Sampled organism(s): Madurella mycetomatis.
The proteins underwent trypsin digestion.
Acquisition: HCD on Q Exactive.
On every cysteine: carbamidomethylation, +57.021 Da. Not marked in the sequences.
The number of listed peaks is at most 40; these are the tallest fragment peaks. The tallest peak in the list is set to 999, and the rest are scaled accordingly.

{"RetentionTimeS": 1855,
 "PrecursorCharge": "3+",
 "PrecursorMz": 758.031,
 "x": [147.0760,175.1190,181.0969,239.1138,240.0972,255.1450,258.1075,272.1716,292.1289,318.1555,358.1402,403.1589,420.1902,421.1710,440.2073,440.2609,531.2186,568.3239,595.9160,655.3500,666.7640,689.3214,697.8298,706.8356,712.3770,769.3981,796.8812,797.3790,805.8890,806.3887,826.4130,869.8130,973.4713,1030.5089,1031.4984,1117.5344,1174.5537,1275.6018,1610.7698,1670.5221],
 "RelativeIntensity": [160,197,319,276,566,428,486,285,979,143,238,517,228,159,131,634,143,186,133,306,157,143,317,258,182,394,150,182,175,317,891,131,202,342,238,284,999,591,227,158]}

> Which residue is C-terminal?
Arginine, written R.

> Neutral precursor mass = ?
M = (m/z − 1.00728) × 3 = 2271.071 Da.

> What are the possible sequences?
EQYQIPTHTGSGFGGGSGAPAPR
P(correct): 99%

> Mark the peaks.
| m/z | ion |
|---|---|
| 1174.5537 | y14 |
| 292.1289 | internal-QY |
| 826.4130 | y10 |
| 440.2609 | y4 |
| 1275.6018 | y15 |
| 240.0972 | b2-18 |
| 403.1589 | b3-18 |
| 258.1075 | b2 |
| 255.1450 | y2-17 |
| 769.3981 | y9 |
| 1030.5089 | y12 |
| 697.8298 | y16-18^2 |
| 806.3887 | y18^2 13C |
| 655.3500 | y7 |
| 272.1716 | y2 |
| 1117.5344 | y13 |
| 239.1138 | internal-TH |
| 706.8356 | y16^2 |
| 420.1902 | internal-QYQ |
| 1610.7698 | y18 |
| 973.4713 | y11 |
| 175.1190 | y1 |
| 568.3239 | y6 |
| 797.3790 | y18-17^2 |
| 712.3770 | y8 |
| 805.8890 | y18^2 |
| 421.1710 | b3 |
| 796.8812 | y18-18^2 |
| 531.2186 | b4-18 |

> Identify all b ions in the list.
b2 and b3.

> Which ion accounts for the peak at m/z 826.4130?
At m/z 826.4130: y10, corresponding to the last 10 residues (GGGSGAPAPR), charge 1+.

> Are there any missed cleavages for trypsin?
Missed cleavages: none.

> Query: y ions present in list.
y1, y2, y4, y6, y7, y8, y9, y10, y11, y12, y13, y14, y15, y16 and y18.